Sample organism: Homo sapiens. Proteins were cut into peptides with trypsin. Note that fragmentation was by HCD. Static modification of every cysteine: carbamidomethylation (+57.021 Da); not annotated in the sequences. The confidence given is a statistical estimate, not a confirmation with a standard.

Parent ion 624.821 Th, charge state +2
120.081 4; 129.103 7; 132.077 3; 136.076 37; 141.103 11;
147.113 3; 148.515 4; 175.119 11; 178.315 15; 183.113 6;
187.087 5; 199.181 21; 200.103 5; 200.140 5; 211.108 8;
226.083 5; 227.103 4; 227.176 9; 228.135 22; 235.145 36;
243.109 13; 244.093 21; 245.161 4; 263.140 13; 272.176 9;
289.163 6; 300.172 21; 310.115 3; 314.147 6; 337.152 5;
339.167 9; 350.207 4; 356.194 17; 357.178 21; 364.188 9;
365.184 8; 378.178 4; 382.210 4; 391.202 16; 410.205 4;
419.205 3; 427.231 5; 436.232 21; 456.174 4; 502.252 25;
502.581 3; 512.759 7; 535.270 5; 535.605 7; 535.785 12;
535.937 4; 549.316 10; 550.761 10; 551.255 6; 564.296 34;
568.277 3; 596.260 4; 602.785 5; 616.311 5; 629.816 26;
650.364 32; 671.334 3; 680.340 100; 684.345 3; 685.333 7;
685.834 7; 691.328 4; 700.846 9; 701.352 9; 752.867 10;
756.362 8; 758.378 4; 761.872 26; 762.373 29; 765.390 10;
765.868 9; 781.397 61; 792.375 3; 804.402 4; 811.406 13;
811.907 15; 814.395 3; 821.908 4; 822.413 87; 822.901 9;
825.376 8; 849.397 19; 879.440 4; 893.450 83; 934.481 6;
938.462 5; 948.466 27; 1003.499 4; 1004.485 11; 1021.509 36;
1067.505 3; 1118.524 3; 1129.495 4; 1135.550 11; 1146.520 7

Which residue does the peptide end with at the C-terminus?
Arginine (R).

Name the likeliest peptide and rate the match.
INQAGDTIFNR (confidence 99%)

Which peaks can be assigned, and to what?
- y7, 822.41
- y8, 893.45
- y9, 1021.51
- y5, 650.36
- y9-18^2, 502.25
- b2, 228.14
- y3, 436.23
- internal AGD, 244.09
- b3, 356.19
- y9-17, 1004.49
- y10, 1135.55
- y1, 175.12
- y4, 549.32
- y6, 765.39
- b3-17, 339.17
- b2-17, 211.11
- y2, 289.16
- internal NQA, 314.15
- a2, 200.14
- p-17^2, 616.31
- b4, 427.23
- y9-18, 1003.50
- imm. F, 120.08
- b4-17, 410.21
- y7-18, 804.40
- y10^2, 568.28
- y10-17, 1118.52
- y3-17, 419.21

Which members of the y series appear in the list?
y1, y2, y3, y4, y5, y6, y7, y8, y9 and y10.

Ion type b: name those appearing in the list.
b2, b3 and b4.

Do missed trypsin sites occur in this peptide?
Zero missed sites.

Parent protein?
Beta-1,4-galactosyltransferase 1 (B4GALT1, P15291), residues 214 to 224.